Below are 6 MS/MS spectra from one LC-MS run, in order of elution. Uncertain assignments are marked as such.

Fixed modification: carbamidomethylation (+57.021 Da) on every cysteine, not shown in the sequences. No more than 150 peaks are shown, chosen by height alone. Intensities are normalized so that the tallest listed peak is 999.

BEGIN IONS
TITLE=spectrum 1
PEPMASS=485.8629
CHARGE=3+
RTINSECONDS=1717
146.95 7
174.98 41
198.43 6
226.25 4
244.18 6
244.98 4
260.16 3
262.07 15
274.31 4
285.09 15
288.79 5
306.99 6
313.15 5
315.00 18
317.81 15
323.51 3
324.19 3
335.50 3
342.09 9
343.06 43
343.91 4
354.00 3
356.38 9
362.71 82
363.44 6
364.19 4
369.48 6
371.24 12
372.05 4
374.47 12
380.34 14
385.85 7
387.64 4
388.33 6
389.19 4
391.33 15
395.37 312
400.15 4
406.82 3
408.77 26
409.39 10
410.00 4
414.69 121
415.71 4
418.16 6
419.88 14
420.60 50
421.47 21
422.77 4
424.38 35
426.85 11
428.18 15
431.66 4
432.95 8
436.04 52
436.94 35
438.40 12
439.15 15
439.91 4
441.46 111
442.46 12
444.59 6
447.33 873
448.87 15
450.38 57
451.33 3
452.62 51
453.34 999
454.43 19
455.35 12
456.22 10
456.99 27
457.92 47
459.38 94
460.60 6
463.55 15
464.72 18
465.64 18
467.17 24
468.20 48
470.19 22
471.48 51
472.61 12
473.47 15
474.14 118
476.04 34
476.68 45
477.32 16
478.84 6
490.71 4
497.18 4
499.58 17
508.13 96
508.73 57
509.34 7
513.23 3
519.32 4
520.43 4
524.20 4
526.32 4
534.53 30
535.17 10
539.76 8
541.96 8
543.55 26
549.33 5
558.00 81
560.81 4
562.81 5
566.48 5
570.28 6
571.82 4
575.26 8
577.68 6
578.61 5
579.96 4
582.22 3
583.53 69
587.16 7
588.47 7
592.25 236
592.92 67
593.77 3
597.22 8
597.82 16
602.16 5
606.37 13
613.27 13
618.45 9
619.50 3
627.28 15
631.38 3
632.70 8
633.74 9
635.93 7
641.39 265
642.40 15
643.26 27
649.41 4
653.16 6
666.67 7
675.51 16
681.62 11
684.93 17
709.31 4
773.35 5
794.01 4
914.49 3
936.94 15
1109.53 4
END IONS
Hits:
- SSS(ph)VTS(ph)IDKESR | likely
- SS(ph)SVTS(ph)IDKESR | unlikely
- S(ph)SSVTS(ph)IDKESR | unlikely
From protein: Syntaxin-binding protein 5 (Stxbp5, Q8K400); Position in protein: 781-792
Fragment matches under the best match: precursor-H3PO4^3+ at 453.34 | y10-H3PO4^3+ at 395.37 | y10^2+ or b11^2+ at 641.39 | b11-H3PO4^2+ or y10-H3PO4^2+ at 592.25 | y8^2+ at 508.13 | y8-H3PO4^2+ at 459.38 | b7-H3PO4^2+ at 362.71 | y9^2+ at 558.00 | y7^2+ at 457.92 | b4-H3PO4 at 343.06 | y11^3+ at 456.99 | y7-H3PO4^2+ at 408.77

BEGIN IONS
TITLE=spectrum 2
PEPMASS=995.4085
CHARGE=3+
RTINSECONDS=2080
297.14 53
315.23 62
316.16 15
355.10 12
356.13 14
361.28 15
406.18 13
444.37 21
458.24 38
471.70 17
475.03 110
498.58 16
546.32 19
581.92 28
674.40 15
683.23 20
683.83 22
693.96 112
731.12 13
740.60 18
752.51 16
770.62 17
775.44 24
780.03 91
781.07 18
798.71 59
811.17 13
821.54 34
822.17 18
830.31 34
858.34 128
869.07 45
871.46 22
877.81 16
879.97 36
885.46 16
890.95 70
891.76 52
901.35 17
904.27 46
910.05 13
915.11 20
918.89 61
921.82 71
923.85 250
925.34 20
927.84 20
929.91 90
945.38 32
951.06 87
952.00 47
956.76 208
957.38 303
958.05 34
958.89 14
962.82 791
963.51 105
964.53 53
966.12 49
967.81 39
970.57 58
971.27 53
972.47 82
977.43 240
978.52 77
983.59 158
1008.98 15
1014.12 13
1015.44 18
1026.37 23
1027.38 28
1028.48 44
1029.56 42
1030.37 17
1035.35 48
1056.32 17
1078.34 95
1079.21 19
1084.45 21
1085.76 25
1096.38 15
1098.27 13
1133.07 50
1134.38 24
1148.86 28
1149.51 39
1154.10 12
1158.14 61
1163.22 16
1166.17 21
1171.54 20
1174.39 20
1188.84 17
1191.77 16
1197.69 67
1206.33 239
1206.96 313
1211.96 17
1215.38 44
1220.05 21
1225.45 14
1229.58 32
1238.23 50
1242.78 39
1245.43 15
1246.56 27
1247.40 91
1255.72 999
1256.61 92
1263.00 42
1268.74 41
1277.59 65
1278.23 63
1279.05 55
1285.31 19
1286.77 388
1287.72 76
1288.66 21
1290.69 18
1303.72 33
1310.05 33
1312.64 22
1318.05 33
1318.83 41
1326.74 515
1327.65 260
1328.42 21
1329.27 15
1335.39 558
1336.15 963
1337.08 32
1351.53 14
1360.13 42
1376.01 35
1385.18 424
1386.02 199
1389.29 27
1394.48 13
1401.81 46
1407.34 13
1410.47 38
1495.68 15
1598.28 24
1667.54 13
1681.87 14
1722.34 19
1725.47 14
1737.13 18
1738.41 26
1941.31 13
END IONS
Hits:
- NTVCPEQSES(ph)LTGDS(ph)GEEETKAGGITK | possible
- NTVCPEQSES(ph)LTGDSGEEETKAGGIT(ph)K | unlikely
- NTVCPEQSES(ph)LTGDSGEEET(ph)KAGGITK | unlikely
- NTVCPEQSESLT(ph)GDS(ph)GEEETKAGGITK | unlikely
Fragment matches under the best match: y23^2+ or b22^2+ at 1255.72 | precursor-H3PO4^3+ at 962.82 | y24^2+ at 1335.39 | y24-H2O^2+ at 1326.74 | y25^2+ at 1385.18 | y24-H3PO4^2+ at 1286.77 | y22^2+ at 1206.96 | y26^3+ at 957.38 | y25^3+ at 923.85 | y24-H3PO4^3+ at 858.34 | y13^2+ at 693.96 | b4 or y5 at 475.03 | y20^2+ at 1078.34 | y15^2+ at 780.03 | y23-NH3^2+ or b22-NH3^2+ at 1247.40 | b3 at 315.23 | y22-H3PO4^2+ at 1158.14 | y18^2+ at 970.57 | b3-H2O at 297.14 | b9-NH3 at 1028.48 | y16^2+ at 830.31 | y11^2+ at 581.92 | b9-H2O at 1027.38 | y8 at 775.44 | b24^2+ at 1312.64 | b21^2+ at 1220.05

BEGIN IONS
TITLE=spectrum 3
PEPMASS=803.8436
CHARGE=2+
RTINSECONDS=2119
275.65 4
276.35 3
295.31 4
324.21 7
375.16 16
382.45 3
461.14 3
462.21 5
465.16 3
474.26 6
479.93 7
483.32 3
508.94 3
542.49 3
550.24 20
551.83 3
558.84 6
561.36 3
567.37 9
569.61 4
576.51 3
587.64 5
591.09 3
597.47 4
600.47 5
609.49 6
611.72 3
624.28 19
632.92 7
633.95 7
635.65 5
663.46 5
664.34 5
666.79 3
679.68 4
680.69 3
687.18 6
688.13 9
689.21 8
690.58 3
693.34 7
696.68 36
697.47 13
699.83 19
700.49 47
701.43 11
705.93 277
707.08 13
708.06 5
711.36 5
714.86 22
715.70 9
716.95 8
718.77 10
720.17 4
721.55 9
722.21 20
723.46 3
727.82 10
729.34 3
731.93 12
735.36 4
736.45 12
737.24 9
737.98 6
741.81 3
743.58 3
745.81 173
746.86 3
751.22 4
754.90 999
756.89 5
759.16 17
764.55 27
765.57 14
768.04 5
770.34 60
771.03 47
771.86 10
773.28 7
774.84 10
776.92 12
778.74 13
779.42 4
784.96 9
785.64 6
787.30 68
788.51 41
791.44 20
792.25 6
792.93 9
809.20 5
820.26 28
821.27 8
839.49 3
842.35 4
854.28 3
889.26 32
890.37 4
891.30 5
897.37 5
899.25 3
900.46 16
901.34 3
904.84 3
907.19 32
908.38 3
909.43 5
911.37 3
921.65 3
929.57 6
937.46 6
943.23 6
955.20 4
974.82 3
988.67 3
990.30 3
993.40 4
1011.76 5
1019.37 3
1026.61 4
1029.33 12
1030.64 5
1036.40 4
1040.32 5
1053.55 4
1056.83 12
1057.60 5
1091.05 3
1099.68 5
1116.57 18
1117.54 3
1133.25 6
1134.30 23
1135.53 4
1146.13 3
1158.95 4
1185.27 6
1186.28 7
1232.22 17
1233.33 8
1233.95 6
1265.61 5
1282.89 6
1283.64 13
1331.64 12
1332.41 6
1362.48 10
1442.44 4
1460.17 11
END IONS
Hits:
- RS(ph)S(ph)SELSPEVVEK | likely
- RS(ph)SS(ph)ELSPEVVEK | unlikely
- RSS(ph)S(ph)ELSPEVVEK | unlikely
From protein: Serine/arginine repetitive matrix protein 2 (Srrm2, Q8BTI8); Position in protein: 1337-1349
Fragment matches under the best match: precursor-H3PO4^2+ at 754.90 | y7 at 787.30 | y7-NH3 at 770.34 | y6 at 700.49 | b7-H2O at 889.26 | b7 at 907.19 | b6 at 820.26 | b10-H3PO4 at 1134.30 | b6-H3PO4 at 722.21 | y6 M+1 at 701.43 | b6 M+1 at 821.27 | b7-H2O M+1 at 890.37 | b7 M+1 at 908.38

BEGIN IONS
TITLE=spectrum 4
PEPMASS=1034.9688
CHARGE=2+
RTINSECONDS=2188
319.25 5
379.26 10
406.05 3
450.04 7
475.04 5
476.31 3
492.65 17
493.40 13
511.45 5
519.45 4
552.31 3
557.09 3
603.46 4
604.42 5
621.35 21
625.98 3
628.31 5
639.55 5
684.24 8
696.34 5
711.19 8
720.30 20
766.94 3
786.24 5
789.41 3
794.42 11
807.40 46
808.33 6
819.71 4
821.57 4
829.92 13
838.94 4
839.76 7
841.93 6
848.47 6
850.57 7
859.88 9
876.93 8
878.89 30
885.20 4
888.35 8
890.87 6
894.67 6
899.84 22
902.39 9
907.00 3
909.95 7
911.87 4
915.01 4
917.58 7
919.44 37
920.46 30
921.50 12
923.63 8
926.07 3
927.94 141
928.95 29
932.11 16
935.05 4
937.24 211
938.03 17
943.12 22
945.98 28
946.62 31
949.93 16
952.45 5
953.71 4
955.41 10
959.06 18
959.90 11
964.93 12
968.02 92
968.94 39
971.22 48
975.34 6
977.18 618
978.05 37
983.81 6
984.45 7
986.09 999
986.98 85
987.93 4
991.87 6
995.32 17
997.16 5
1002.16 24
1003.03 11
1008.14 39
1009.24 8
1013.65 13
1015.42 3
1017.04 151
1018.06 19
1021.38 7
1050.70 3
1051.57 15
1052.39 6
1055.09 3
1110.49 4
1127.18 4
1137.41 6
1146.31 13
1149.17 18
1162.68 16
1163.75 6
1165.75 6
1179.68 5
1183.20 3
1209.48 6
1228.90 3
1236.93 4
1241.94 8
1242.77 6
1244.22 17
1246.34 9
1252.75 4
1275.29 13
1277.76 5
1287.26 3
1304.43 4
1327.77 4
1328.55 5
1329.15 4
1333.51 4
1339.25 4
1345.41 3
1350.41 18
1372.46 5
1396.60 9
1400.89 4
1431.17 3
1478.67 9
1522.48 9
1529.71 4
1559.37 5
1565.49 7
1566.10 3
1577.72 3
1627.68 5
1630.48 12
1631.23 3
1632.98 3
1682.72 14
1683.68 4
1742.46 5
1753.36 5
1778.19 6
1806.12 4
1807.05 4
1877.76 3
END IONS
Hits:
- LTGS(ph)TSS(ph)LNKLSVQSSGSR | unlikely
- LTGS(ph)TS(ph)SLNKLSVQSSGSR | unlikely
- LTGSTS(ph)S(ph)LNKLSVQSSGSR | unlikely
- LTGS(ph)T(ph)SSLNKLSVQSSGSR | unlikely
Fragment matches under the best match: precursor-H3PO4^2+ at 986.09 | y17^2+ at 927.94 | y8 at 807.40 | y17-H3PO4^2+ at 878.89 | y16^2+ at 899.84 | y6 at 621.35 | y7 at 720.30 | y8 M+1 at 808.33

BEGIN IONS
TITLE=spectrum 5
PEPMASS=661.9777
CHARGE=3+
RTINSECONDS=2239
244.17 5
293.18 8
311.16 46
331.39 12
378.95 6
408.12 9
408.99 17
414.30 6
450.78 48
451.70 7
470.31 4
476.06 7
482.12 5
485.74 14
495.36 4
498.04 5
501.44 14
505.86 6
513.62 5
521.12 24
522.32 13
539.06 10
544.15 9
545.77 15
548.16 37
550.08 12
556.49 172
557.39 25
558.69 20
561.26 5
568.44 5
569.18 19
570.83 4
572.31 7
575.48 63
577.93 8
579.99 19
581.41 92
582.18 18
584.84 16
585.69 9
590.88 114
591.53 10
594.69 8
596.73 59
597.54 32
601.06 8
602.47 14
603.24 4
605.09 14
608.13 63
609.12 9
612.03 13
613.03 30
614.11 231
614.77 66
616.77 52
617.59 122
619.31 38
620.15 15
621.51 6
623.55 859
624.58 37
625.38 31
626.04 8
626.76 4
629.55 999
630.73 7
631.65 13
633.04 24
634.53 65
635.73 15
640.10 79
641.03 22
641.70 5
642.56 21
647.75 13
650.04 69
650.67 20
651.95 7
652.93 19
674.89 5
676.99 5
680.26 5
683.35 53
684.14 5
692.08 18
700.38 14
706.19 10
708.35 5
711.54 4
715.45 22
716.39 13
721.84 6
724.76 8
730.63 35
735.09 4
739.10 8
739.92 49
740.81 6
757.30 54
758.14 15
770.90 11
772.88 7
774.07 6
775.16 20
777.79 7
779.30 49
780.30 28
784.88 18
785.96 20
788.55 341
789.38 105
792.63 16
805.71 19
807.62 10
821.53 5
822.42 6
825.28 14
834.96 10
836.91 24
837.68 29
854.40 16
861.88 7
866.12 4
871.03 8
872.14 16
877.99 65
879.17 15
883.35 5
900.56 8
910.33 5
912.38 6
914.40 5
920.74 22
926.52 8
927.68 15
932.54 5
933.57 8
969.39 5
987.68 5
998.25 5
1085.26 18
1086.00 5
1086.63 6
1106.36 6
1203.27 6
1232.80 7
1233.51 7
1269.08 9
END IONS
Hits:
- SGPS(ph)PLSS(ph)PNGKLTVASPK | possible
- S(ph)GPSPLSS(ph)PNGKLTVASPK | possible
From protein: Ankyrin repeat domain-containing protein 17 (Ankrd17, Q99NH0); Position in protein: 1689-1707
Fragment matches under the best match: precursor-H3PO4^3+ at 629.55 | y15^2+ at 788.55 | y17^3+ at 614.11 | y11^2+ at 556.49 | y12-H3PO4^2+ at 590.88 | y12^2+ at 640.10 | y13-H3PO4^2+ at 634.53 | y9^2+ at 450.78 | b4-H3PO4 at 311.16 | b6 at 619.31 | y17^2+ at 920.74 | y7 at 715.45 | b8-H3PO4 at 775.16 | b6 M+1 at 620.15 | y7 M+1 at 716.39

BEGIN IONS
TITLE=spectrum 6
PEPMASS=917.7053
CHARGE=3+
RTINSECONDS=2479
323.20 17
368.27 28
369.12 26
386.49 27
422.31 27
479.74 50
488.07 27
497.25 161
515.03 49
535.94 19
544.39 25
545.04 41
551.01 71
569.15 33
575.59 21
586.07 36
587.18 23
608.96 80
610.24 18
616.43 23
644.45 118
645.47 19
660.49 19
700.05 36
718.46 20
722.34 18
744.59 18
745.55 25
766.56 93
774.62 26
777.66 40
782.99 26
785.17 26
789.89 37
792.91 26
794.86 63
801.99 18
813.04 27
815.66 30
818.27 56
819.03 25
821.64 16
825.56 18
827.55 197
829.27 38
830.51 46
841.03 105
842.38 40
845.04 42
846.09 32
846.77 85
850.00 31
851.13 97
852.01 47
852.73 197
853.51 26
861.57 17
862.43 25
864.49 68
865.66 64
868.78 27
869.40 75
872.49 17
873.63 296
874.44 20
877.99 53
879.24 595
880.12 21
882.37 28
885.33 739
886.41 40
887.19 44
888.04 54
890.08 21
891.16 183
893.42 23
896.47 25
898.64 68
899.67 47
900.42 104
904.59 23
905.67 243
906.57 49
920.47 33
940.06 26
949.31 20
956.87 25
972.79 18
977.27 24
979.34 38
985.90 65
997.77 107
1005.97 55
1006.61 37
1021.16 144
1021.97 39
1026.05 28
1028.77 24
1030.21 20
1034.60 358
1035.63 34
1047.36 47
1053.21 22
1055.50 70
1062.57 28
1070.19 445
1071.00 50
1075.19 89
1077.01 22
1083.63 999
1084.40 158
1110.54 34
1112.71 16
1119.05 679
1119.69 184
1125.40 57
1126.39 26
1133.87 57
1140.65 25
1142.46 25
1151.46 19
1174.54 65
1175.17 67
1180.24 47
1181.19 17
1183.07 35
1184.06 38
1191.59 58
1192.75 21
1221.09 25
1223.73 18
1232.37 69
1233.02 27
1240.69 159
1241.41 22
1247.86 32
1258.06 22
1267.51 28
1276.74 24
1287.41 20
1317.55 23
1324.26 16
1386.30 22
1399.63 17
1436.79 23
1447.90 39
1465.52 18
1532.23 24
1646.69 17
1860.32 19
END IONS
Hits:
- EAANEAGDS(ph)S(ph)QDEAEEDVKQITVR | probable
Formula: C103H169N31O53P2; Monoisotopic mass: 2750.0957 Da; From protein: DNA-directed RNA polymerase III subunit RPC5 (Polr3e, Q9CZT4); Position in protein: 153-176
Fragment matches: y18^2+ or b20-H3PO4^2+ at 1083.63 | precursor-H3PO4^3+ at 885.33 | y19^2+ at 1119.05 | y19-H3PO4^2+ at 1070.19 | y18-H3PO4^2+ at 1034.60 | b17-H3PO4^2+ or y15-NH3^2+ at 905.67 | y21^3+ at 827.55 | b5-H2O at 497.25 | y21^2+ at 1240.69 | y11^2+ at 644.45 | y16^2+ at 997.77 | y22^3+ at 851.13 | y13^2+ at 766.56 | b10-NH3 or y18-NH3^2+ at 1075.19 | y17-H3PO4^2+ at 1005.97 | y14^2+ at 830.51 | y5 at 616.43

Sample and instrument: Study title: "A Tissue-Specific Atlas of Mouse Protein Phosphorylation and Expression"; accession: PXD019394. Organism: Mus musculus. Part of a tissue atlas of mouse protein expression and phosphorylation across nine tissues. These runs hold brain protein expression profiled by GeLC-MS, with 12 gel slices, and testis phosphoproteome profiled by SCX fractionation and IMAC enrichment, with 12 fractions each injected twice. Sample conditions: run type: fraction series; material: testis; extract: phosphopeptides, SCX-IMAC enrichment; fraction: 5. The sample was digested using trypsin. MS instrument: LTQ Orbitrap | fragmentation: CID. MS2 resolution: low (0.5 m/z tolerance).